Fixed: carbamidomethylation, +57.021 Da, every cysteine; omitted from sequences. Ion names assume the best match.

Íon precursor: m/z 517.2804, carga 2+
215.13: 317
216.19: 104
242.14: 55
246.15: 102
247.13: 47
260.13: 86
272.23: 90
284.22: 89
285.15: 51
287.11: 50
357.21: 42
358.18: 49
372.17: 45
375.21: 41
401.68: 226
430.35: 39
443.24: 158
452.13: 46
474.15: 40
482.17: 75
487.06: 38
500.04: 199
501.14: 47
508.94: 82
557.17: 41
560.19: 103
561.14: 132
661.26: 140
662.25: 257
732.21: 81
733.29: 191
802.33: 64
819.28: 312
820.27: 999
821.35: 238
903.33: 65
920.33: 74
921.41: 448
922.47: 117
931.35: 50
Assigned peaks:
- y2, 246.15
- y3, 375.21
- y5, 560.19
- y6, 661.26
- y7, 732.21
- y8, 819.28
- y9, 920.33
- b2, 215.13
- b5, 474.15
- y3-18, 357.21
- y8-17, 802.33
- y9-17, 903.33
- precursor-17(2+), 508.94
Top hit: ITSATGQEVK
Conf.: 0.99
Also possible: none
Modifications: none
Calculated monoisotopic mass: 1032.5451 Da
Precursor mass error: +1.1 ppm
Cleavages seen: 7 of 9
From protein: Swarming motility protein SwrC (swrC, O31501)
Position in protein: 800-809

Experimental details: Sample from Bacillus subtilis subsp. subtilis NCIB 3610 = ATCC 6051 = DSM 10. Conditions of this sample: strain: NCIB 3610; material: pellicle biofilm cells; time: 32 h. The proteins underwent trypsin digestion. Ion dissociation was performed by HCD. Fragment tolerance: 0.5 m/z.